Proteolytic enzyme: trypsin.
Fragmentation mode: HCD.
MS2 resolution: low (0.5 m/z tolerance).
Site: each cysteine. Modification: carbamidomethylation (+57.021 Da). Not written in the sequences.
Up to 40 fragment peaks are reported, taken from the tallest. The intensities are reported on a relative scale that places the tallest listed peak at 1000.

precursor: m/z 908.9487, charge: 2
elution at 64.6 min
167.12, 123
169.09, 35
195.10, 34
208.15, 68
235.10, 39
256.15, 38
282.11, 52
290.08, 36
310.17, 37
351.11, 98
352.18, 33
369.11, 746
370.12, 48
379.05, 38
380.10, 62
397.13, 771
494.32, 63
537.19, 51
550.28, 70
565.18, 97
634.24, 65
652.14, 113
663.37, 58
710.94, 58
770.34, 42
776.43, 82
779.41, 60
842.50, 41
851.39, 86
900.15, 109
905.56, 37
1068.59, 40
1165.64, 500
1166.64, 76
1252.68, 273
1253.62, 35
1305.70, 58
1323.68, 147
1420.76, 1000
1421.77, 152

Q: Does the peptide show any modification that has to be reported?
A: No, none.

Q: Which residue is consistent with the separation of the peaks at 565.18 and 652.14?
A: The two peaks differ by 86.96; this matches serine (S), residue mass 87.03.

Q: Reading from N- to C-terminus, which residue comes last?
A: Aspartate (D)

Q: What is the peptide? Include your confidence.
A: DSGHPASPYEIIFLRD, probability 0.99

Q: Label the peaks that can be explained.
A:
y2	290.08
a4	369.11
b4-H2O	379.05
b4-NH3	380.10
b4	397.13
b5	494.32
a6	537.19
y4	550.28
b6	565.18
b7-H2O	634.24
b7	652.14
y5	663.37
y12++	710.94
y6	776.43
y13++	779.41
y15++	851.39
precursor-H2O++	900.15
y7	905.56
y8	1068.59
y9	1165.64
y9 isotope	1166.64
y10	1252.68
y10 isotope	1253.62
y11-H2O	1305.70
y11	1323.68
y12	1420.76
y12 isotope	1421.77

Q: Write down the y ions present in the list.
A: y2, y4, y5, y6, y7, y8, y9, y10, y11, y12, y13 and y15.

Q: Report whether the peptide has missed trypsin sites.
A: 1, on the C-terminal side of R15.

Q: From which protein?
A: Major seminal plasma glycoprotein PSP-I (P35495), residues 115 to 130; the same sequence is also encoded elsewhere (other genes: 2).